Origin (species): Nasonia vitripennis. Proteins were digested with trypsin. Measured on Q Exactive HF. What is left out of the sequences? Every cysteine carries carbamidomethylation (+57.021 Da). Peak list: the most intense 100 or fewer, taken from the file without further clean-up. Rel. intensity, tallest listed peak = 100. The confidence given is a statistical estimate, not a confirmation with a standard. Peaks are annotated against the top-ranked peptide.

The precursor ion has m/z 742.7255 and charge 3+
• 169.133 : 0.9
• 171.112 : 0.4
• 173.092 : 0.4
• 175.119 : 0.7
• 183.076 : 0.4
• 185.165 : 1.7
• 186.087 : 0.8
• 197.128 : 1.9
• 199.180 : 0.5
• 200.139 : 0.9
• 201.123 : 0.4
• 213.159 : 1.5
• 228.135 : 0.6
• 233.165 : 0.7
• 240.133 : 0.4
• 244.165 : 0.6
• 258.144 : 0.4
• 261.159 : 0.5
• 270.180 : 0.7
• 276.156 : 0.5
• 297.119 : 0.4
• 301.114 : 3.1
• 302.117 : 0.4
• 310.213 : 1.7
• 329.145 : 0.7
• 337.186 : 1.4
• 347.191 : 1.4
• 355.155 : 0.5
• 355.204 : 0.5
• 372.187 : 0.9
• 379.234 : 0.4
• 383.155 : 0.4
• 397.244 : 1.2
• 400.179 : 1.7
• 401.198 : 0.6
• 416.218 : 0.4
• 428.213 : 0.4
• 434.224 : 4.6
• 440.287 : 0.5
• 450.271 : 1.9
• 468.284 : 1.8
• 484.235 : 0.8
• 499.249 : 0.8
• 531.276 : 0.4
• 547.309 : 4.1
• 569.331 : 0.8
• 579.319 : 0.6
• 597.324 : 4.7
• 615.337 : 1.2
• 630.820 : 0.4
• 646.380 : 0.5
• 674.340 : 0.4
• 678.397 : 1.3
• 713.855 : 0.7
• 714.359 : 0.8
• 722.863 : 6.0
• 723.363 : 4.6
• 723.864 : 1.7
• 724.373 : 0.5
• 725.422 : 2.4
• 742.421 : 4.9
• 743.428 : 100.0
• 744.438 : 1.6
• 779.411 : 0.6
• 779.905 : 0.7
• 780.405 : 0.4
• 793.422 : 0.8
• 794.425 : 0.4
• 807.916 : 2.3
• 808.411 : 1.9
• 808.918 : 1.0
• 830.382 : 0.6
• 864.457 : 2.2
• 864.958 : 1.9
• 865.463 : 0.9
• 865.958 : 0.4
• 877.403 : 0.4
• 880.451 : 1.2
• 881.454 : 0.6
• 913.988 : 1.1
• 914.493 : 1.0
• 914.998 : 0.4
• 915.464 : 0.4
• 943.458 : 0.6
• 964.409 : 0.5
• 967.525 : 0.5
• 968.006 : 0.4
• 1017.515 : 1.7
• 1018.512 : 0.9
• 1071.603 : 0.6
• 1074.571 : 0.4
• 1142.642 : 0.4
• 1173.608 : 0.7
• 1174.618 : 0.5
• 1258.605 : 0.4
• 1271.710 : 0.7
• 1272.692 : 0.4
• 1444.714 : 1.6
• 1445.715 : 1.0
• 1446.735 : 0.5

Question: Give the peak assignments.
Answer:
y1 +R: 175.119
y6: 678.397
y7 +N(deam): 793.422
y8 +S: 880.451
y9 +H: 1017.515
y11 +GV: 1173.608
y12++ +S: 630.820
y13++ +S: 674.340
y14 +P: 1444.714
y14++: 722.863
y15++ +L: 779.411
y16++ +G: 807.916
y17++ +I: 864.457
y18++ +V: 913.988
b2 +AN: 186.087
b3 +D: 301.114
b4 +V: 400.179
b5 +V: 499.249
y14-H2O++: 713.855
b4-NH3: 383.155
a4: 372.187
int VIG: 270.180
int NDV: 329.145
int NDVV: 428.213
b3 isotope: 302.117
y14-H2O++ isotope: 714.359
y14++ isotope: 723.363
y14++ 2nd isotope: 723.864
y7 isotope: 794.425
y16++ isotope: 808.411
y16++ 2nd isotope: 808.918
y17++ isotope: 864.958
y17++ 2nd isotope: 865.463
y17++ 3rd isotope: 865.958
y8 isotope: 881.454
y18++ isotope: 914.493
y18++ 2nd isotope: 914.998
y9 isotope: 1018.512
y11 isotope: 1174.618
y14 isotope: 1445.715

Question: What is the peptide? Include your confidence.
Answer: {"ANDVVIGLPSSGVHSN(deam)GFSLVR": "very high"}

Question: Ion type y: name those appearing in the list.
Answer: y1, y6, y7, y8, y9, y11, y12, y13, y14, y15, y16, y17 and y18.

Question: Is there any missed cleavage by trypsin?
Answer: Missed sites: 0.

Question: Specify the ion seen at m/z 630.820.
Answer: You are looking at y12++ at m/z 630.820, which corresponds to the last 12 residues (SGVHSNGFSLVR), charge 2+.